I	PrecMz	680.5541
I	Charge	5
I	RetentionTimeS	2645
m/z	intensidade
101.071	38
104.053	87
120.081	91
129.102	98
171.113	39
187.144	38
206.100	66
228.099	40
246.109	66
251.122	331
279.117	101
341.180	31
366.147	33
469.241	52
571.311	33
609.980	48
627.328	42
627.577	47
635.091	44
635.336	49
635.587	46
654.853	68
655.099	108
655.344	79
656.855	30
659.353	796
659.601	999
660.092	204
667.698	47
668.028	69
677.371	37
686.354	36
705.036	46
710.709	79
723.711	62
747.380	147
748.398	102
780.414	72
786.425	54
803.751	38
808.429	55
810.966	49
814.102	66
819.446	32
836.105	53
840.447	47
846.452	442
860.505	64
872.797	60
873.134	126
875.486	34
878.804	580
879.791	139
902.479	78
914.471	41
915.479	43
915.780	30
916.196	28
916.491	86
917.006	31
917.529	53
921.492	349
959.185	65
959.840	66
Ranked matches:
1. MFSGTLGAPPTVAILDNLSRELARDSDRHMK | highly likely
Mods: none
Monoisotopic mass: 3397.7235 Da
Precursor mass error: +3.1 ppm
Bond coverage: 13 of 30
From protein: Tetratricopeptide repeat protein (Amuc_0965, B2UQR2)
Location: 296-326
Organism: Akkermansia muciniphila
Peak identities: y23+++ = 878.804 | y22+++ = 846.452 | y25+++ = 921.492 | a2 = 251.122 | y19+++ = 747.380 | b2 = 279.117 | y1-H2O = 129.102 | immonium F = 120.081 | immonium M = 104.053 | y24+++ = 902.479 | y20+++ = 780.414 | int. SGT = 246.109 | y21+++ = 814.102 | y26+++ = 959.185 | y18+++ = 723.711 | y15+++ = 609.980 | y15++ = 914.471 | int. SGT-H2O = 228.099 | b3 = 366.147 | y4 = 571.311

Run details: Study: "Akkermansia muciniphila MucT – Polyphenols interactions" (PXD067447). The sample comes from Akkermansia muciniphila ATCC BAA-835. The sample: strain: MucT (ATCC BAA-835); material: cells; medium: basal medium; treatment: vehicle control; time: 12 h. Proteins were digested with trypsin. Setup: Orbitrap Exploris 480, HCD.